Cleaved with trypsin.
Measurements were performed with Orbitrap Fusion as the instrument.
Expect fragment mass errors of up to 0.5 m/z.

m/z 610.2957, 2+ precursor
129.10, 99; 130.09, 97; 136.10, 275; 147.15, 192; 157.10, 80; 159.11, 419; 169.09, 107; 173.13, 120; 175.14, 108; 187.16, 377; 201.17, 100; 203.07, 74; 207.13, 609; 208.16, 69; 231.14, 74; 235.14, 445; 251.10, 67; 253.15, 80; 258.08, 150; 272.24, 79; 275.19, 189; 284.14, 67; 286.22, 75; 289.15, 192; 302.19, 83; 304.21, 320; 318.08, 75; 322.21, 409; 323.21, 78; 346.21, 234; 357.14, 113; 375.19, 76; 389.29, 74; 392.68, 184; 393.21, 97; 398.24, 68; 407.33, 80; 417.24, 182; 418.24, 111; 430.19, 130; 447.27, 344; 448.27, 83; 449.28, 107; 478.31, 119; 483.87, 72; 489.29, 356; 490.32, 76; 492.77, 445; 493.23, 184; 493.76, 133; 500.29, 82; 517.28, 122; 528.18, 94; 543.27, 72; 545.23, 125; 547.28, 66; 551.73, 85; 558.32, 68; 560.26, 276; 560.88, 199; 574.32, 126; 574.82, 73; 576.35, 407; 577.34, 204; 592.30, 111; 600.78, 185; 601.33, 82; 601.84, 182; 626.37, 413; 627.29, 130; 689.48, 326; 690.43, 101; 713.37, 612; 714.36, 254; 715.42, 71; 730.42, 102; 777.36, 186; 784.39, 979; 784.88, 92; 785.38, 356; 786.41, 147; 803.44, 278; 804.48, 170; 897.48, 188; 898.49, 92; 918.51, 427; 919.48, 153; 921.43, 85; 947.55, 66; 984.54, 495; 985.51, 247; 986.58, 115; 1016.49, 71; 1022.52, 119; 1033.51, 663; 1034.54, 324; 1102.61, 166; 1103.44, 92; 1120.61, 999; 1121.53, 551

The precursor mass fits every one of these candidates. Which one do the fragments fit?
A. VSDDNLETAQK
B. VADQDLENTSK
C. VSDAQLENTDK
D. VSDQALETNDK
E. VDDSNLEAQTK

A

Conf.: 0.99
Assignments: y1-H2O = 129.10; y1 = 147.15; a2 = 159.11; b2-H2O = 169.09; b2 = 187.16; y2 = 275.19; b3-H2O = 284.14; b3 = 302.19; y3 = 346.21; a4 = 389.29; b4 = 417.24; y4 = 447.27; y4+i = 448.27; y9^2 = 517.28; y5-H2O = 558.32; y10^2 = 560.88; y5 = 576.35; y5+i = 577.34; prec-H2O^2 = 601.33; b6-H2O = 626.37; y6 = 689.48; y6+i = 690.43; y7 = 803.44; y7+i = 804.48; y8 = 918.51; y8+i = 919.48; y9-NH3 = 1016.49; y9 = 1033.51; y9+i = 1034.54; y10 = 1120.61; y10+i = 1121.53